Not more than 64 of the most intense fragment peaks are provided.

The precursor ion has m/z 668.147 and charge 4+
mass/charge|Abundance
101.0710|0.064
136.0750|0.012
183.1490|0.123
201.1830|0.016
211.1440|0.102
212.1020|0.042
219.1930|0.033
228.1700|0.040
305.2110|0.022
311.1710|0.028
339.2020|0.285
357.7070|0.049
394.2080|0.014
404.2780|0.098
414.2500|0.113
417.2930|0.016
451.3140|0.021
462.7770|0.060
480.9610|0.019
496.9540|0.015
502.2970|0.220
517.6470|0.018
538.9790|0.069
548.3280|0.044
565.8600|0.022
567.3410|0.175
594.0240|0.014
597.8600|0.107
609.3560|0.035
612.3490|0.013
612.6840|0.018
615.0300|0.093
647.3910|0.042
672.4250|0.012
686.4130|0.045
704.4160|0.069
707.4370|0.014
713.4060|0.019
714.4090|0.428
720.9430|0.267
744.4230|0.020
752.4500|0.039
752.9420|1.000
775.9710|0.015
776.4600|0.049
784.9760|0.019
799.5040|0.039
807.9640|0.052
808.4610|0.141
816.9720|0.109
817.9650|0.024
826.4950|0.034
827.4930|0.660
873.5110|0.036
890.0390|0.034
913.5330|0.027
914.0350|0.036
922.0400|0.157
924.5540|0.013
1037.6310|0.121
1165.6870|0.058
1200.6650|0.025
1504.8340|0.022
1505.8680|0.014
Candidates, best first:
1. [iTRAQ8plex]-VYFLPIQPNVVM[Oxidation]DIIRK[iTRAQ8plex] [very strong, 99%]
PTMs: an iTRAQ 8-plex tag on the N-terminus, oxidation on M12 and an iTRAQ 8-plex tag on K17 | Chemical formula: C111[13C]14H205N29[15N]2O30S | Bond coverage: 13 of 16 | From protein: Carbamoyl-phosphate synthase (glutamine-hydrolyzing) (PTTT1_LOCUS19455, A0A8J9TBH4) | Protein positions: 310-326 | Species: Phaeodactylum tricornutum | Precursor neutral mass: 2668.559 Da | Order not shown by the fragments: M12-D13, I14-R16
Assignments: immonium Q 101.0710, immonium Y 136.0750, internal LP-CO 183.1490, internal LP 211.1440, internal PN 212.1020, tag ion 305.2110, internal PNV 311.1710, internal PIQ 339.2020, b(1) 404.2780, y(4)²⁺ 417.2930, y(1) 451.3140, y(10)³⁺ 502.2970, y(6)²⁺ 548.3280, y(7)-CH4SO²⁺ 565.8600, b(2) 567.3410, y(7)²⁺ 597.8600, y(13)³⁺ 615.0300, y(8)²⁺ 647.3910, a(3) 686.4130, y(9)²⁺ 704.4160, b(3) 714.4090, y(10)-CH4SO²⁺ 720.9430, y(10)-NH3²⁺ 744.4230, y(10)²⁺ 752.9420, y(11)-CH4SO²⁺ 784.9760, a(4) 799.5040, y(11)-H2O²⁺ 807.9640, y(11)-NH3²⁺ 808.4610, y(11)²⁺ 816.9720, b(4) 827.4930, y(12)²⁺ 873.5110, y(13)-CH4SO²⁺ 890.0390, y(13)-NH3²⁺ 913.5330, y(13)-NH3²⁺ M+1 914.0350, y(13)²⁺ 922.0400, b(5) 924.5540, b(6) 1037.6310, b(7) 1165.6870

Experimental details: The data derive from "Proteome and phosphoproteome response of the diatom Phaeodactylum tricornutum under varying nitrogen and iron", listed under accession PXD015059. The sample material stems from Phaeodactylum tricornutum. Experimental condition: material: cells. Peptides were generated by digestion with trypsin. Instrument: LTQ Orbitrap Velos.